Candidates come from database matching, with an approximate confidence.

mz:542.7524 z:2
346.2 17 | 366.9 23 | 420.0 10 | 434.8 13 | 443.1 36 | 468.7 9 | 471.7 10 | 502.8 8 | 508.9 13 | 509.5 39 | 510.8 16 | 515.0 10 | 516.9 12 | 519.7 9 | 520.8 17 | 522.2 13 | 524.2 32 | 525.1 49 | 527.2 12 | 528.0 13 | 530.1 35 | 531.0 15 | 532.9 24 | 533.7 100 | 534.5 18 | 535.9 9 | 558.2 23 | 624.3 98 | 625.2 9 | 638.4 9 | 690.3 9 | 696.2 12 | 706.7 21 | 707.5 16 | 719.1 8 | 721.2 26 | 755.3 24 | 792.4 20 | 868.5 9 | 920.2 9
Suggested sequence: ESLMDYAQK
Confidence: almost certain, 99%
Mass error: -0.4 ppm | Matched intensity: 41% | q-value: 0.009 | Measured neutral mass: 1083.490 Da
Explained peaks:
346.2 17 <y3> | 366.9 23 <unknown> | 420.0 10 <unknown> | 434.8 13 <y7²⁺> | 443.1 36 <unknown> | 468.7 9 <unknown> | 471.7 10 <unknown> | 502.8 8 <unknown> | 508.9 13 <unknown> | 509.5 39 <y4> | 510.8 16 <unknown> | 515.0 10 <unknown> | 516.9 12 <unknown> | 519.7 9 <unknown> | 520.8 17 <unknown> | 522.2 13 <unknown> | 524.2 32 <unknown> | 525.1 49 <unknown> | 527.2 12 <unknown> | 528.0 13 <unknown> | 530.1 35 <unknown> | 531.0 15 <unknown> | 532.9 24 <unknown> | 533.7 100 <parent-H2O²⁺> | 534.5 18 <unknown> | 535.9 9 <unknown> | 558.2 23 <b5-H2O> | 624.3 98 <y5> | 625.2 9 <y5 13C> | 638.4 9 <unknown> | 690.3 9 <unknown> | 696.2 12 <unknown> | 706.7 21 <unknown> | 707.5 16 <unknown> | 719.1 8 <unknown> | 721.2 26 <unknown> | 755.3 24 <y6> | 792.4 20 <b7-H2O> | 868.5 9 <y7> | 920.2 9 <unknown>

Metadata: Enzymatic digestion was performed using trypsin. Low-resolution MS/MS; allow 0.5 m/z on fragment masses.